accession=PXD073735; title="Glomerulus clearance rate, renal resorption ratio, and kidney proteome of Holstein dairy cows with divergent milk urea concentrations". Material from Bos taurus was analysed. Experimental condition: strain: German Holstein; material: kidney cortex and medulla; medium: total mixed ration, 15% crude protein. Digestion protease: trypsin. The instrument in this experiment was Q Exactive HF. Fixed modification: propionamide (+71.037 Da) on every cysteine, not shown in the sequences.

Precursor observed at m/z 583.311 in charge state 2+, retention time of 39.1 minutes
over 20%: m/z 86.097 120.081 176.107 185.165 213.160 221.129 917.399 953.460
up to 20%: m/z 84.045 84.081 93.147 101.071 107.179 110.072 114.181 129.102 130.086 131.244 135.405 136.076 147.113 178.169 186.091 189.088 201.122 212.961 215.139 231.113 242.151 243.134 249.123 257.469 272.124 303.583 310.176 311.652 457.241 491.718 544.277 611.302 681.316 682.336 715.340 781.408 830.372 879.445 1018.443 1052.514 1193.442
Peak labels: 147.11 -> y1 +K | 611.30 -> y5 | 682.34 -> y6 +A | 781.41 -> y7 +V | 953.46 -> y9 +GD | 1052.51 -> y10 +V | 213.16 -> b2 +IV | 129.10 -> y1-H2O | 130.09 -> y1-NH3 | 201.12 -> y2-NH3 | 185.17 -> a2 | 272.12 -> internal VGD | 84.05 -> imm(E-H2O) | 84.08 -> imm(K-NH3) | 86.10 -> imm(L/I) | 136.08 -> imm(Y)
First choice: IVGDVAYTEAK
Confidence in the match: 0.99
Other candidates: none
Mods: none | Formula: C52H84N12O18 | Protein: C-1-tetrahydrofolate synthase, cytoplasmic (MTHFD1, A4FUD0) | Observed mass: 1164.607 Da | Residues the ladder does not order: G3-D4, Y7-A10